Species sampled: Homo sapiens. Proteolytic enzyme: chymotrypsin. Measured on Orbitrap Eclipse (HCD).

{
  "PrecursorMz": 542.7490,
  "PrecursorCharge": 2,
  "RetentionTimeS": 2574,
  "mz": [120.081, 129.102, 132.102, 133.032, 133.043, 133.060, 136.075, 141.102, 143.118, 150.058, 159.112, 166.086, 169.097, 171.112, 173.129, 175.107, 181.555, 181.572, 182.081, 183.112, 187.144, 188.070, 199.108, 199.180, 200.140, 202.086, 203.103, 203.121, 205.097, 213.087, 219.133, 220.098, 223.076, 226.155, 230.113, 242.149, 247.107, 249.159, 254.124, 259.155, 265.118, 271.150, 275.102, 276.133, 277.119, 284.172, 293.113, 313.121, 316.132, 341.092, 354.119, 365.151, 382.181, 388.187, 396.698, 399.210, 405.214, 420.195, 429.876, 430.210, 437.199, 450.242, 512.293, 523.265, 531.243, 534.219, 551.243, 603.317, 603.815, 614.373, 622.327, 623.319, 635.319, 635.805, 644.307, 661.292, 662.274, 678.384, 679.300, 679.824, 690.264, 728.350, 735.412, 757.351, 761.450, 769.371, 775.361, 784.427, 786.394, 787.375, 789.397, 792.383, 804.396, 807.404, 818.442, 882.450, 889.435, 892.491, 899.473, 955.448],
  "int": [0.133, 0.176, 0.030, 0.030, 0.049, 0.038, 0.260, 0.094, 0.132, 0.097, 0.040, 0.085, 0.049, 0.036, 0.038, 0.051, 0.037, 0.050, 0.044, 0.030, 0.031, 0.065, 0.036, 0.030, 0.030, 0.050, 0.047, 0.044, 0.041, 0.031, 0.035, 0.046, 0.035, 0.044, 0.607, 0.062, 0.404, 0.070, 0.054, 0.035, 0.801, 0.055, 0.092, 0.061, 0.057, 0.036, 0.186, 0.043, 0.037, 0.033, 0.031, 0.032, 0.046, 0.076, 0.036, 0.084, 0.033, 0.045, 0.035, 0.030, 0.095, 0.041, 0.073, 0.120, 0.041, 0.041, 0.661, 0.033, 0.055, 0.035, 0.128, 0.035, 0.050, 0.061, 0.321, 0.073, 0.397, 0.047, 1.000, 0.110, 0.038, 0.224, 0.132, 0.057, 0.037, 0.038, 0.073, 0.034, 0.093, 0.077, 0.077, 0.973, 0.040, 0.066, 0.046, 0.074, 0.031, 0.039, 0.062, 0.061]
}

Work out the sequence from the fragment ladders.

Since the precursor at m/z 542.7490 has charge 2+, its neutral mass is 1083.483 Da.

The y-ion series, read from the C-terminus, with a start of 19.018 (water plus a proton):
y1 150.058: +131.040 = M
y3 437.199: +287.141 = a gap that fits M + R, or T + W (order open)
y4 551.243: +114.044 = N
y5 679.300: +128.057 = Q
y6 792.383: +113.083 = L/I
y7 955.448: +163.065 = Y
MH+ - last y ion: 129.04 = E

b ions in order from the N-terminus, measured from a proton (1.007):
b2 293.113: +292.106 = a gap that fits E + Y (order open)
b(n) 804.396: +511.283 = a gap of unknown composition
From the last b ion up to MH+ less water: 262.08 = a gap that fits D + F, or M + M (order open)

The complement of y 437.199 lies 156.10 from b 804.396: R
The complement of y 150.058 lies 131.04 from b 804.396: M

The spectrum matches EYLQNRMM, whose calculated mass is 1083.484 Da. The ladders do not distinguish L from I.

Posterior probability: 99%
Peak identities:
imm Y: 136.075
y1: 150.058
int(LQ): 242.149
a2: 265.118
int(NR): 271.150
b2-H2O: 275.102
b2: 293.113
b3-H2O: 388.187
y6²⁺: 396.698
int(QNR): 399.210
int(YLQ): 405.214
y3: 437.199
int(LQNR): 512.293
y4-NH3: 534.219
y4: 551.243
y5-NH3: 662.274
y5: 679.300
y6-NH3: 775.361
b6-H2O: 786.394
b6-NH3: 787.375
y6: 792.383
b6: 804.396
y7: 955.448